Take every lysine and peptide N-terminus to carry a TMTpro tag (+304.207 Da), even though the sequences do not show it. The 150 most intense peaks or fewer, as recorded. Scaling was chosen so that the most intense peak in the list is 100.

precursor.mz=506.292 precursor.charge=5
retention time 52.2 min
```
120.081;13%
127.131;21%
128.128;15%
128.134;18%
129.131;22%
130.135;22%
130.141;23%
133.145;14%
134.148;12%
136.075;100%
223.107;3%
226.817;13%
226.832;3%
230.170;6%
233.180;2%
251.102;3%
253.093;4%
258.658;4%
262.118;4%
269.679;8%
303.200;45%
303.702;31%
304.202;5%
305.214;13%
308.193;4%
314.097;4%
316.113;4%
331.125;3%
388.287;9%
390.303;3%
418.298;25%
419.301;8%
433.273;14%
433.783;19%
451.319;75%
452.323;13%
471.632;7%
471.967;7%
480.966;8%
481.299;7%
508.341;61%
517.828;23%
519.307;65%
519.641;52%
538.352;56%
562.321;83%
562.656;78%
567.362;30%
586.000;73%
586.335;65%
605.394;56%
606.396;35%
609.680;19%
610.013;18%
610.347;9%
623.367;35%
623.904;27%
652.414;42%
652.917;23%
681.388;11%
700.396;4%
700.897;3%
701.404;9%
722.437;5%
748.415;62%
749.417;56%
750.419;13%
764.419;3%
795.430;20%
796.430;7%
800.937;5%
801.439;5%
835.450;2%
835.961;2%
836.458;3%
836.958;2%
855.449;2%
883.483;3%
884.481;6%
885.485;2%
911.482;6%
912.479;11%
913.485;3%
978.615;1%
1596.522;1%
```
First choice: EKPAVLGHDEAAYSK - 99%
PTMs: only the fixed ones
Theoretical neutral mass: 2526.4264 Da
Matched intensity: 62%
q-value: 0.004
Residues the ladder does not order: E1-K2, P3-A4
Labelled peaks: 136.075 imm(Y); 562.321 b10 3+; 562.656 b10 3+ M+1; 451.319 y1; 586.000 b11 3+; 519.307 b9 3+; 586.335 b11 3+ M+1; 538.352 y2; 519.641 b9 3+ M+1; 652.414 b7 2+; 567.362 b5 2+; 623.904 b6 2+; 130.141 tag reporter; 652.917 b7 2+ M+1; 517.828 b4 2+; 130.135 tag reporter; 129.131 tag reporter; 127.131 tag reporter; 433.783 b2 2+; 609.680 b12 3+; 128.134 tag reporter; 610.013 b12 3+ M+1; 128.128 tag reporter; 133.145 tag reporter; 452.323 y1 M+1; 305.214 tag ion; 134.148 tag reporter; 610.347 b12 3+ M+2; 269.679 y2 2+; 480.966 b8 3+; 481.299 b8 3+ M+1; 253.093 int(HD); 316.113 int(DEA); 251.102 int(YS); 223.107 int(YS-CO)

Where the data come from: The peptides come from proteins digested with trypsin. Source instrument: Orbitrap Fusion Lumos.